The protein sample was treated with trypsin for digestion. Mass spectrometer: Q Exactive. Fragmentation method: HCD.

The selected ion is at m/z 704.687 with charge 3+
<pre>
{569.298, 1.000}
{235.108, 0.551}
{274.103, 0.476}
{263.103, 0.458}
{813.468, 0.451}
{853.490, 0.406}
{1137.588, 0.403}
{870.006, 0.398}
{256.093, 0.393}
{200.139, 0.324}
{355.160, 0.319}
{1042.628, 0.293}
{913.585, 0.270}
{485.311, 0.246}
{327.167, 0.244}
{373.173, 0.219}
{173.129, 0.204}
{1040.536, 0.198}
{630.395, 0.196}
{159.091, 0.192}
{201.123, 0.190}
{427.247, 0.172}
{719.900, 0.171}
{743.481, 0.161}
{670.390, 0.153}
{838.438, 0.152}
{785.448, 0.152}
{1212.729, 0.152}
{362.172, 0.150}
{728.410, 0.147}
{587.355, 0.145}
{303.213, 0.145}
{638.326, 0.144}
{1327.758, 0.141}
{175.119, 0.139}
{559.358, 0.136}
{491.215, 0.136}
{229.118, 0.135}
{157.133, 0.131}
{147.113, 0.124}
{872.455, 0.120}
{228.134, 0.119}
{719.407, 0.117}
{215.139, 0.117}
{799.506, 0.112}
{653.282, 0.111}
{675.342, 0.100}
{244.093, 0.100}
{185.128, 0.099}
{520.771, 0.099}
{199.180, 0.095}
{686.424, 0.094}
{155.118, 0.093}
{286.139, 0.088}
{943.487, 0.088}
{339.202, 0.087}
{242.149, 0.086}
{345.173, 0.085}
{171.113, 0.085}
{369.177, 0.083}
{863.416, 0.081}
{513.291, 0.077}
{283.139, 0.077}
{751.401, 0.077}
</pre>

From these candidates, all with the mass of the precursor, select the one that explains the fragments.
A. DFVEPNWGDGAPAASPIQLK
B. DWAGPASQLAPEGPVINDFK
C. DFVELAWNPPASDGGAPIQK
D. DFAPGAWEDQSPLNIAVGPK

The answer is C. In terms of matched b and y ions, the counts are 4 for A, 1 for B, 13 for C and 2 for D.

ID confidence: 0.99
Peak labels:
- y1, 147.113
- Imm-W, 159.091
- a2, 235.108
- internal ASD-H2O, 256.093
- b2, 263.103
- internal ASD, 274.103
- internal GGAP, 283.139
- internal PIQ, 339.202
- b3, 362.172
- y4, 485.311
- b4, 491.215
- y11 2+, 520.771
- y12 2+, 569.298
- y7, 670.390
- b6, 675.342
- y9, 872.455
- y10, 943.487
- y11, 1040.536
- y12, 1137.588